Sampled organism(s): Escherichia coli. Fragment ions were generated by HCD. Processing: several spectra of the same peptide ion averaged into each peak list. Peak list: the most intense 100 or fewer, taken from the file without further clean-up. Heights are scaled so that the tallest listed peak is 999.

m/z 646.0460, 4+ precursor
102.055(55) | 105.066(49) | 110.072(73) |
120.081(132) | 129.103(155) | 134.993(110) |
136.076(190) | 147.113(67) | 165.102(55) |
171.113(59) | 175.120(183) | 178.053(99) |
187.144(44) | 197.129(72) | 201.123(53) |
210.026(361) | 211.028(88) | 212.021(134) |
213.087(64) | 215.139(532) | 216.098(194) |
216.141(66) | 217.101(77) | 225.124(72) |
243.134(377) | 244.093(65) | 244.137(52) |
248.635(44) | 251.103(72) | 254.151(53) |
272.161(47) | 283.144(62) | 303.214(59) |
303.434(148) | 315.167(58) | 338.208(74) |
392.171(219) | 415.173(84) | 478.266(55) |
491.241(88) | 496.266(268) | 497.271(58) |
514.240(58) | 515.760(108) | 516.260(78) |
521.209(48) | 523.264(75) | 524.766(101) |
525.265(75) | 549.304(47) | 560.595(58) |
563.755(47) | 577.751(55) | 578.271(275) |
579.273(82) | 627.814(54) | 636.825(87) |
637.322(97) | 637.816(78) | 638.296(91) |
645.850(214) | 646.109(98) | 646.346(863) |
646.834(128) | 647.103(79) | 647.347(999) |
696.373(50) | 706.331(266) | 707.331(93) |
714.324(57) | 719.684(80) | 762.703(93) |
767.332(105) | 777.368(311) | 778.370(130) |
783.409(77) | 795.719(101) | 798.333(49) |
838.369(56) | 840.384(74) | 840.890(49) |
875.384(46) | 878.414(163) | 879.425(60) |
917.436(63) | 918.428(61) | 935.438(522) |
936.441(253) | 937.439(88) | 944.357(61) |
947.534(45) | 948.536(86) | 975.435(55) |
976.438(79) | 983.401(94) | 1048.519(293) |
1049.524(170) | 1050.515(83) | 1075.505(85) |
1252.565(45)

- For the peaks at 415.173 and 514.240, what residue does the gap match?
  Peak-to-peak difference 99.067; matches valine (V), residue mass 99.068.

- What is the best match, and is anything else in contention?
  NYHVAESTPDSKPVM[+15.9949]AAEDYANR
Probability correct: 99%

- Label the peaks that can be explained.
  b7-H2O^2 = 392.171, Imm-Y = 136.076, y1 = 175.120, y6 = 767.332, y5 = 638.296, y20-NH3^2 = 1075.505, b3 = 415.173, y4 = 523.264, int(PDSKP) = 525.265, y15^2 = 840.384, Imm-H = 110.072, y15^3 = 560.595, b4 = 514.240, b6 = 714.324, y7 = 838.369, Imm-E = 102.055, y15^2 M+1 = 840.890, y11 = 1252.565